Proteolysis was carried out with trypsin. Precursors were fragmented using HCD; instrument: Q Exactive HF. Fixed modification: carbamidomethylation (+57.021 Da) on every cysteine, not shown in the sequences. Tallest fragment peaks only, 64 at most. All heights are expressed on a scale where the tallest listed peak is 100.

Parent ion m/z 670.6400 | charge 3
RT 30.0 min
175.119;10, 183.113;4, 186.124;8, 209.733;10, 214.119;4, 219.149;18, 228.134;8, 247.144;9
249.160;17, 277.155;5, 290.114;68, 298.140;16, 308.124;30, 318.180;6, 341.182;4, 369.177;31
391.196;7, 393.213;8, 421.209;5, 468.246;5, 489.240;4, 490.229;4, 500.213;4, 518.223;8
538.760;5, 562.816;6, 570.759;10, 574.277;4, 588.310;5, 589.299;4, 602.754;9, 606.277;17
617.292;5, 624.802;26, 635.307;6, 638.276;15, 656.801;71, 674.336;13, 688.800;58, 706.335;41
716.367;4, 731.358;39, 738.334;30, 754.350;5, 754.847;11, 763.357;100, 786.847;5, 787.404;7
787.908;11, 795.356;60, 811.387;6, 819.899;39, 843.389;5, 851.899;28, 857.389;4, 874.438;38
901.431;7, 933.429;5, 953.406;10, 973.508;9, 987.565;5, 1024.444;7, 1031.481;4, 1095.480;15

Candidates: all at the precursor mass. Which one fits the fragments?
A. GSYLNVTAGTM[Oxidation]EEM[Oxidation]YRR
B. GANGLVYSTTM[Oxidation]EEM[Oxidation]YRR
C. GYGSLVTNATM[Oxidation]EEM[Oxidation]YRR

Answer: A, GSYLNVTAGTM[Oxidation]EEM[Oxidation]YRR. Matched fragment ions of the b and y series: 10 for A, 1 for B and 1 for C.

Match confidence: almost certain, 99%
Marked peaks: 763.357 is y13-CH4SO^2 | 656.801 is y11-CH4SO^2 | 290.114 is b3-H2O | 795.356 is y13^2 | 688.800 is y11^2 | 706.335 is y12-CH4SO^2 | 819.899 is y14-CH4SO^2 | 308.124 is b3 | 738.334 is y12^2 | 851.899 is y14^2 | 606.277 is y10-CH4SO^2 | 638.276 is y10^2 | 570.759 is y9-CH4SO^2 | 175.119 is y1 | 602.754 is y9^2 | 518.223 is b5-NH3 | 393.213 is a4 | 391.196 is internal-YLN | 901.431 is y15-CH4SO^2 | 786.847 is y13-NH3^2 | 421.209 is b4 | 843.389 is y14-NH3^2 | 933.429 is y15^2 | 617.292 is b6-NH3